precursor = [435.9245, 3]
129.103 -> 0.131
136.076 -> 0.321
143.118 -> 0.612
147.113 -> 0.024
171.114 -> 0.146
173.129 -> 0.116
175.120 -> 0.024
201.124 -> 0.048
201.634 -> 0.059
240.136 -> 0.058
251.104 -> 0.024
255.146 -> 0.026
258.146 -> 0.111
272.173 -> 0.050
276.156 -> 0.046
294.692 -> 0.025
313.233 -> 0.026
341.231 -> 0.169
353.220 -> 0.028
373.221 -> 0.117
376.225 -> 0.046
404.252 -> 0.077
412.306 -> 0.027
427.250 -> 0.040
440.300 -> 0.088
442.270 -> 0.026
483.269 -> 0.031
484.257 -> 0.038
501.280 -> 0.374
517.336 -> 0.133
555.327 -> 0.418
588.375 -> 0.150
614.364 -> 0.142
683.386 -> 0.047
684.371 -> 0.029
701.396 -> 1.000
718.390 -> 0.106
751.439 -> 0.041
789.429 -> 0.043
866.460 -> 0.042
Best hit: RALVDYALKEK (0.99)
Modifications: none
Molecular formula: C59H100N16O17
Monoisotopic mass: 1304.7452 Da
Error: +4.9 ppm
Explained intensity: 41%
From protein: Arginine--tRNA ligase (argS, A0A1M6KBN1)
Stretches of unproven order: R1-L3
Interpreted peaks: 129.103 y1-H2O, 136.076 imm(Y), 147.113 y1, 258.146 y2-H2O, 276.156 y2, 294.692 y5²⁺, 313.233 a3, 341.231 b3, 376.225 y6²⁺, 404.252 y3, 412.306 a4, 440.300 b4, 442.270 internal-ALKE, 483.269 y8²⁺, 517.336 y4, 555.327 b5, 588.375 y5, 718.390 b6, 751.439 y6, 789.429 b7, 866.460 y7

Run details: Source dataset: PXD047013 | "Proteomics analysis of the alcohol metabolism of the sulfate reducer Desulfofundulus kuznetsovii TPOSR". Material from Desulfofundulus sp. TPOSR was analysed. The sample: strain: TPOSR (DSM 110707); genome: GCF_011393055.1; material: cells; treatment: lactate (20 mM) as electron donor; time: mid-exponential phase. The digest was prepared with trypsin. Acquisition: HCD on Orbitrap Exploris 480.